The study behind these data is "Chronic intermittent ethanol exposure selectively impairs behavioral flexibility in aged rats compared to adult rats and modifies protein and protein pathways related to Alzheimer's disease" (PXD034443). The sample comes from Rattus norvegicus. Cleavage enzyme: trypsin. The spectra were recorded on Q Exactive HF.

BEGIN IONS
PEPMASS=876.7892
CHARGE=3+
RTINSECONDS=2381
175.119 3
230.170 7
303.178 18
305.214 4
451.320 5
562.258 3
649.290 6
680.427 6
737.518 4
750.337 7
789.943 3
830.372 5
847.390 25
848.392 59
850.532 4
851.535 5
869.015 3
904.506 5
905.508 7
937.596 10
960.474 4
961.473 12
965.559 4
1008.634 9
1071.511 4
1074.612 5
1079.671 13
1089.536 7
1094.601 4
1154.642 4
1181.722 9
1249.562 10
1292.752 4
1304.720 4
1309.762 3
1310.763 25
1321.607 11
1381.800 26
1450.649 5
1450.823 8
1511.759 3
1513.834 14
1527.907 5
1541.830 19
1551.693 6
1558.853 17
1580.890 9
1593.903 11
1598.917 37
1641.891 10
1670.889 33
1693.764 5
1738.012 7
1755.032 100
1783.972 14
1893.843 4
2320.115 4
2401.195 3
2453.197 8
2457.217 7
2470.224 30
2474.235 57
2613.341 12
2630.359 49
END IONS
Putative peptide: (+304.21)-K(+304.21)AEAATEAC(+57.02)QLPTSSGDAGR
Confidence in the match: 0.90
Modified residues: a TMTpro tag on the N-terminus, a TMTpro tag on K1 and carbamidomethylation on C9
Calculated monoisotopic mass: 2627.3470 Da
Matched intensity: 14%
Bonds covered: 12 of 19
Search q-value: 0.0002
From protein: DCN1-like protein 3 (Dcun1d3, Q4V8B2)
Residues: 58-77
Protein's organism: Rattus norvegicus
Neutral mass: 2627.346 Da
Order taken from the database: A2-E3, T6-E7, A8-Q10, S15-D17, A18-G19
Fragment assignments:
175.119  y1
303.178  y3
305.214  whole tag
562.258  y6
649.290  y7
737.518  b1
750.337  y8
847.390  y9
937.596  b3
960.474  y10
1008.634  b4
1071.511  y11-NH3
1079.671  b5
1309.762  b7